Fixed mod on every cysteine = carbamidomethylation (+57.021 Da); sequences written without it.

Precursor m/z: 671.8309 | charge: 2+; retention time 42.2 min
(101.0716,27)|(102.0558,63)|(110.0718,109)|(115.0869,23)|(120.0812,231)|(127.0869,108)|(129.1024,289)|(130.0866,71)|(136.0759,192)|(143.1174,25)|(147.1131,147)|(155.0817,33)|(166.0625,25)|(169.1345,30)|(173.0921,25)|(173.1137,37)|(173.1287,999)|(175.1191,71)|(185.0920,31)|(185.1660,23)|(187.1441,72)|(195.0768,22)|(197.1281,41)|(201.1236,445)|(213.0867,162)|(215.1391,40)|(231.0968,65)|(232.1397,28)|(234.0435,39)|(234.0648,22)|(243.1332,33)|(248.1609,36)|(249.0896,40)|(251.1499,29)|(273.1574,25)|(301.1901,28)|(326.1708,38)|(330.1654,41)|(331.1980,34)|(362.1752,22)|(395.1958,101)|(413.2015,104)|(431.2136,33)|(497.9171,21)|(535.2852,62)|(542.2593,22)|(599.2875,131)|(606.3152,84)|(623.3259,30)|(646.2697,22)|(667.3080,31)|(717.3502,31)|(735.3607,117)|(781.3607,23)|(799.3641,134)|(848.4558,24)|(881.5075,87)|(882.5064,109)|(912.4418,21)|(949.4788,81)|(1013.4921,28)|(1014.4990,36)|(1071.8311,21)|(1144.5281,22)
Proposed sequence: SIETIEAGFM[Oxidation]TK [very high]
Modifications: oxidation on M10
Elemental formula: C58H95N13O21S
Precursor mass error: -1.0 ppm
Explained intensity: 68%
Protein match: Isocitrate dehydrogenase [NADP] cytoplasmic (IDH1, O75874)
Location: 363-374
Protein's organism: Homo sapiens
Annotation:
  102.0558 E immonium
  120.0812 F immonium
  129.1024 y1-H2O
  130.0866 y1-NH3
  147.1131 y1
  173.1287 a2
  187.1441 int(TI-CO)
  197.1281 int(TI-H2O)
  201.1236 b2
  213.0867 int(ET-H2O)
  215.1391 int(TI)
  231.0968 int(ET)
  243.1332 int(IE)
  248.1609 y2
  249.0896 int(M[Oxidation]T)
  330.1654 b3
  331.1980 y3-CH4SO
  395.1958 y3
  413.2015 b4-H2O
  431.2136 b4
  535.2852 y5-CH4SO
  542.2593 y4
  599.2875 y5
  781.3607 y7-H2O
  799.3641 y7
  848.4558 y8-CH4SO
  912.4418 y8
  1013.4921 y9
  1014.4990 y9 13C

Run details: Organism(s): Homo sapiens. Conditions of this sample: material: lung tissue; clinical group: lung squamous cell carcinoma tumor; method: label-free LC-MS/MS, Q Exactive, basic reversed-phase fractionation; fraction: bRPLC fraction 03. How were the ions fragmented? By HCD.